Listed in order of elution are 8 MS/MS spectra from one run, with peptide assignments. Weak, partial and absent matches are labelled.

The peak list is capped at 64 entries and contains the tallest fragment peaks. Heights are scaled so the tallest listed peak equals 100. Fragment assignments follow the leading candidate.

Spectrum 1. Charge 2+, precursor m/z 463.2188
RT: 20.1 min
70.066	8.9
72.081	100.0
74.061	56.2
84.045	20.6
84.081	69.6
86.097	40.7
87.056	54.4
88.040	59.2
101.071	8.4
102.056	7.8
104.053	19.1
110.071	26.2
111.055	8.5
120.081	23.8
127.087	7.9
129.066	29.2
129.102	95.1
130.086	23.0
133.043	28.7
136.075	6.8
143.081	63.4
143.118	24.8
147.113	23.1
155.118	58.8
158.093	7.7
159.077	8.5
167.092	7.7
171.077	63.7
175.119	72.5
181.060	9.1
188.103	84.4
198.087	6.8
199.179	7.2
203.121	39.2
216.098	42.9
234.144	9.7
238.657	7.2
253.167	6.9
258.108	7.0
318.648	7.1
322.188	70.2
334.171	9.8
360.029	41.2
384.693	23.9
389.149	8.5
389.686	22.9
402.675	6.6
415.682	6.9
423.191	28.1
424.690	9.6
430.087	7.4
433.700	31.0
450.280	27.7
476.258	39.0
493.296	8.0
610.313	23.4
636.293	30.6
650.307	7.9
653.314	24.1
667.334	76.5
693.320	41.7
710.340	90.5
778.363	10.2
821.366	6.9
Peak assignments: no assignments
Plausible peptides: unidentified

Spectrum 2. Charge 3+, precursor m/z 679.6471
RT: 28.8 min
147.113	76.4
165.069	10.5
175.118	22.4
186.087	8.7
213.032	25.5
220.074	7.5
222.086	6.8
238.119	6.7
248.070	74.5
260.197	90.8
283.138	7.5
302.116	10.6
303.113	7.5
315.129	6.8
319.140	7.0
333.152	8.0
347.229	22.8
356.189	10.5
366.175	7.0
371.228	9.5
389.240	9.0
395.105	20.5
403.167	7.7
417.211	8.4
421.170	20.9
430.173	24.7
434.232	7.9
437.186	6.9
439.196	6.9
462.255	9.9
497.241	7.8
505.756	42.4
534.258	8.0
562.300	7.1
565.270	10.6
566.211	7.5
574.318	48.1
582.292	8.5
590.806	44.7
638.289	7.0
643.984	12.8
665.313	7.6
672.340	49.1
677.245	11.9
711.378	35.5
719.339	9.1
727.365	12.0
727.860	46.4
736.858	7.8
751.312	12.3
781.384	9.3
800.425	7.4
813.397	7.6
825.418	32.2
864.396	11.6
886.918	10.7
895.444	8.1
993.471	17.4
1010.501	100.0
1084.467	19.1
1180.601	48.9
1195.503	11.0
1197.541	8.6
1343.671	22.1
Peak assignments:
y1 +K 147.113
y2 +I 260.197
y3 +E 389.240
y5 +GQ 574.318
y6 +H 711.378
y6²⁺ 356.189
y7 +N 825.418
y9 +GQ 1010.501
y9²⁺ 505.756
y10²⁺ +I 562.300
y11 +G 1180.601
y11²⁺ 590.806
y12 +Y 1343.671
y12²⁺ 672.340
y15²⁺ +M[Oxidation]K[Carbamyl]Q 895.444
b2 +SC[Carbamidomethyl] 248.070
b3 +M[Oxidation] 395.105
b4 +K[Carbamyl] 566.211
b9 1084.467
y3-H2O 371.228
y9-NH3 993.471
y9-NH3²⁺ 497.241
y11-NH3²⁺ 582.292
y13-H2O²⁺ 727.365
y13-NH3²⁺ 727.860
y14-NH3²⁺ 813.397
y15-NH3²⁺ 886.918
b5-NH3 677.245
b10-NH3 1195.503
a2 220.074
int(GQ) 186.087
int(GQE) 315.129
int(GQNH) 437.186
Plausible peptides:
1. SC[Carbamidomethyl]M[Oxidation]K[Carbamyl]QYGIGQNHGQEIK [90%]

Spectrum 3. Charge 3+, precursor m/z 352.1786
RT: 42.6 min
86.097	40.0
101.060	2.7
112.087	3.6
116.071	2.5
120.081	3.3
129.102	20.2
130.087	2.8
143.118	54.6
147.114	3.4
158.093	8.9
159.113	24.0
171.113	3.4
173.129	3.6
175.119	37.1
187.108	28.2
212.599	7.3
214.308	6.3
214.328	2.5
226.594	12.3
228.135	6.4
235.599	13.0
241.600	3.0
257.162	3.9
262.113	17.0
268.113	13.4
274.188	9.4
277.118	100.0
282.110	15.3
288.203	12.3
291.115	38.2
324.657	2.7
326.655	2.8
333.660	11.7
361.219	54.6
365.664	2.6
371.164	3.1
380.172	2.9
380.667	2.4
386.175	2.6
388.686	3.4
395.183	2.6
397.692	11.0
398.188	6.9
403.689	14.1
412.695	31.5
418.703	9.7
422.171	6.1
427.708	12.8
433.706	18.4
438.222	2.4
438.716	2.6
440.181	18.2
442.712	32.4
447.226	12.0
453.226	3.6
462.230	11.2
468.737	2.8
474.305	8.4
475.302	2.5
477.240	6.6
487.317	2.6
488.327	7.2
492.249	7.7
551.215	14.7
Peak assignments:
y1 +R 175.119
y2 +V 274.188
y3 +S 361.219
y4 +I 474.305
y8²⁺ 442.712
y9²⁺ +V 492.249
b2 +AV 171.113
b3 +G 228.135
y1-NH3 158.093
y2-NH3 257.162
y8-H2O²⁺ 433.706
a2 143.118
Imm-L/I 86.097
Imm-R-NH3 112.087
Plausible peptides:
1. AVGVSEISVR + a calcium ion in place of two protons (+37.947 Da) (site open) [90%]

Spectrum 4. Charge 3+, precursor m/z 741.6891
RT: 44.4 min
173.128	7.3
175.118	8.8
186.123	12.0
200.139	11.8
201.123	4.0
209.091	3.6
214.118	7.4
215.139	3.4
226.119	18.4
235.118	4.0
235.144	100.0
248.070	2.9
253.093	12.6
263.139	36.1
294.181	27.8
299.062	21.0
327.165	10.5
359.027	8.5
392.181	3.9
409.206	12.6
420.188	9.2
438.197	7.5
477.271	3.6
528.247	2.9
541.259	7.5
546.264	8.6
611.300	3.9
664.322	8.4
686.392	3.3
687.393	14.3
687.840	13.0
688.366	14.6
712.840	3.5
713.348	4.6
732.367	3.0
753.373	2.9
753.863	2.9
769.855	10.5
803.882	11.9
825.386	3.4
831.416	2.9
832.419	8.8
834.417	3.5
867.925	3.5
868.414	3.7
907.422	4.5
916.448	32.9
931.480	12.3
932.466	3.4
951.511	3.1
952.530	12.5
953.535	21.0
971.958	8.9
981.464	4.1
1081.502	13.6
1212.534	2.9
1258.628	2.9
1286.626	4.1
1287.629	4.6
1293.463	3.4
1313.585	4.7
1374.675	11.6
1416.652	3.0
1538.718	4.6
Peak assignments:
y2 +FK 294.181
y11 1374.675
y11²⁺ 687.840
y12²⁺ +M 753.373
y13²⁺ +T 803.882
y14²⁺ +Q 867.925
y15²⁺ +P 916.448
y15³⁺ 611.300
b2 +YV 263.139
b3 +E 392.181
b14²⁺ 868.414
y7-NH3 834.417
y8-NH3 931.480
y15-H2O²⁺ 907.422
y16-H2O²⁺ 971.958
a2 235.144
int(PQ) 226.119
int(PQT) 327.165
Plausible peptides:
1. YVEPQTMPE[Carboxy]RPTYVHGFK [35%]
2. something unlisted [65%]

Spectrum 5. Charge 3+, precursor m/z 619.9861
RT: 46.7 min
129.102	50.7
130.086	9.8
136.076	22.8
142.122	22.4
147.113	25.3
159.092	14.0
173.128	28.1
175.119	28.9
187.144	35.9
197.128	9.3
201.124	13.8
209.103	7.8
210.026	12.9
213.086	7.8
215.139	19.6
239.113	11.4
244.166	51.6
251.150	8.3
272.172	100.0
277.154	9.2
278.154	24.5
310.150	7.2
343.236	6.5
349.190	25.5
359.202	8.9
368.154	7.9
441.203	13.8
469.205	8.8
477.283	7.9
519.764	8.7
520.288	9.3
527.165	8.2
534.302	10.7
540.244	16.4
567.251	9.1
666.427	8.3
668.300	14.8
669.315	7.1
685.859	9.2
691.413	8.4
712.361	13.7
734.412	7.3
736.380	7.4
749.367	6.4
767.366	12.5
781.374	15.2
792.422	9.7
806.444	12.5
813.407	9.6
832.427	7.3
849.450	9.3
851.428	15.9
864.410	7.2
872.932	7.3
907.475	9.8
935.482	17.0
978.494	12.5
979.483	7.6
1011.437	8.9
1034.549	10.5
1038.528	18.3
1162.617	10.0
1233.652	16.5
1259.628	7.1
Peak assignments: no assignments
Plausible peptides: no peptide assigned

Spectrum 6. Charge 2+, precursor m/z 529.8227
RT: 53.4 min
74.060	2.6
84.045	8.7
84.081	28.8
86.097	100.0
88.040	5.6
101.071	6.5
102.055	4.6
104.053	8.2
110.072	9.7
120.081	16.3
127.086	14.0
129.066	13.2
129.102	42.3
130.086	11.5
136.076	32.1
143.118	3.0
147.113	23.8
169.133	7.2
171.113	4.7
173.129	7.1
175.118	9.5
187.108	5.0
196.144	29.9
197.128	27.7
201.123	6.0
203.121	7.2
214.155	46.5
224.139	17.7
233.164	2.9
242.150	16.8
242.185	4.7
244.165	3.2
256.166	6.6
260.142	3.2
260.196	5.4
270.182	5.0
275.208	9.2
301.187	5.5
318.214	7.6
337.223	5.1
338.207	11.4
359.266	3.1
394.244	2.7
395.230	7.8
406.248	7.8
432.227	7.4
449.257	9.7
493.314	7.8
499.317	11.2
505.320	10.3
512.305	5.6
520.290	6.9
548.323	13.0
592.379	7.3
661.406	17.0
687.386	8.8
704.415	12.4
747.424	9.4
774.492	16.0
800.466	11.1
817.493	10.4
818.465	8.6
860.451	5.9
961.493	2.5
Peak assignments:
y1 +K 147.113
y2 +K[Carbamyl] 318.214
y3 +M 449.257
y4 +V 548.323
y6 +GV 704.415
y7 +L 817.493
b2 +QI 242.150
y1-H2O 129.102
y1-NH3 130.086
y2-NH3 301.187
y3-NH3 432.227
y6-NH3 687.386
y7-NH3 800.466
b2-H2O 224.139
b3-H2O 337.223
b3-NH3 338.207
b4-H2O 394.244
b4-NH3 395.230
b5-H2O 493.314
b6-H2O 592.379
a1 101.071
a2 214.155
int(LG-CO) 143.118
int(LG) 171.113
int(GVV) 256.166
int(LGV) 270.182
Imm-Q-NH3 84.045
Imm-K-NH3 84.081
Imm-L/I 86.097
Imm-M 104.053
Plausible peptides:
1. QILGVVMK[Carbamyl]K [90%]

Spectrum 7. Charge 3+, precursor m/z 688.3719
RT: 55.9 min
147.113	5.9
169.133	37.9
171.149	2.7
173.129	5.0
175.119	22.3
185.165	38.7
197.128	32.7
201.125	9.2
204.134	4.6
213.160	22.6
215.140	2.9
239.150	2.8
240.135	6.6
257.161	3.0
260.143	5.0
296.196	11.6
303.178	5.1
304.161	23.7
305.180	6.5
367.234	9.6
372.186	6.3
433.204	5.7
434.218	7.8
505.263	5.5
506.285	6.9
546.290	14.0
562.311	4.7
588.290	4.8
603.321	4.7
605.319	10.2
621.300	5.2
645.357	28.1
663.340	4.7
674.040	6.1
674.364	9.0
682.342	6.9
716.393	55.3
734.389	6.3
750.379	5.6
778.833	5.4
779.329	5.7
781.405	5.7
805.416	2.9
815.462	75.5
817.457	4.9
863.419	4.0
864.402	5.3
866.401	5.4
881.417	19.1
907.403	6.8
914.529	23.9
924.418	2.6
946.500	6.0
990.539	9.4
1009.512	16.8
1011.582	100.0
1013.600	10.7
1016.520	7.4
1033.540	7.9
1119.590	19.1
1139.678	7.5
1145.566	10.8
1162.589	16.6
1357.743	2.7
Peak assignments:
y1 +R 175.119
y2 +E 304.161
y3 +E 433.204
y4 +L 546.290
y5 +V 645.357
y6 +A 716.393
y7 +V 815.462
y8 +V 914.529
y9 +P 1011.582
b2 +KQ 257.161
b3 +D 372.186
b5 +KY 663.340
b6 +S 750.379
b7 +M 881.417
b11²⁺ 674.364
b2-H2O 239.150
b2-NH3 240.135
int(PV-CO) 169.133
int(VL-CO) 185.165
int(PV) 197.128
int(VL) 213.160
int(PVV) 296.196
int(PVVA) 367.234
Plausible peptides:
1. KQDKYSMK[Carbamyl]PVVAVLEER [85%]
2. something unlisted [15%]

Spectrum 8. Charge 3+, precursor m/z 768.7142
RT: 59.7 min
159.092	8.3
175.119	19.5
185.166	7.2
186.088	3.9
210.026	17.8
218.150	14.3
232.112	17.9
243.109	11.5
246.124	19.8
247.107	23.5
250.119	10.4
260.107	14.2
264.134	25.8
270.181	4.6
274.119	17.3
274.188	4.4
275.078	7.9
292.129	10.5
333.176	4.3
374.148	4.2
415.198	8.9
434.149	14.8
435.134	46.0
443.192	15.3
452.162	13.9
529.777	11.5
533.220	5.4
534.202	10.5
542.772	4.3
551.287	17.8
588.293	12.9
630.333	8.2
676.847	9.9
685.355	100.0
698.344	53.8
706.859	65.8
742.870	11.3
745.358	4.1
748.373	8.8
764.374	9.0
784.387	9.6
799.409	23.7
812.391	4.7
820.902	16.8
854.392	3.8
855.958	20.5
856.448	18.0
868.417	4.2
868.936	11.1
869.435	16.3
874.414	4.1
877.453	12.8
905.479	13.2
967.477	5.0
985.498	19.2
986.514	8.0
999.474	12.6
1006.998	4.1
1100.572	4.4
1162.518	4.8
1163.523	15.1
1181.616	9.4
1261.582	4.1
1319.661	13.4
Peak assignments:
y1 +R 175.119
y4²⁺ +QMG 246.124
y5 +P 588.293
y9²⁺ 551.287
y12²⁺ +PVD 706.859
y13²⁺ +D 764.374
y14²⁺ +L 820.902
y15²⁺ +I 877.453
y17²⁺ +C[Carbamidomethyl]V 1006.998
b2 +QY 292.129
b3 +C[Carbamidomethyl] 452.162
y7-NH3 784.387
y9-NH3²⁺ 542.772
y12-NH3²⁺ 698.344
y14-NH3²⁺ 812.391
y15-NH3²⁺ 868.936
b2-H2O 274.119
b3-H2O 434.149
b3-NH3 435.134
b4-H2O 533.220
b4-NH3 534.202
b7-H2O 874.414
a2 264.134
int(C[Carbamidomethyl]V-CO) 232.112
int(C[Carbamidomethyl]V) 260.107
y15-NH3²⁺+i 869.435
Plausible peptides:
1. QYC[Carbamidomethyl]VILDPVDEK[Carbamyl]GRPQMGR [90%]

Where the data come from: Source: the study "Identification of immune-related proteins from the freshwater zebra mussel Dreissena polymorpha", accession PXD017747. Biological source: Dreissena polymorpha. Digestion was done with trypsin. For these measurements the instrument was Q Exactive HF.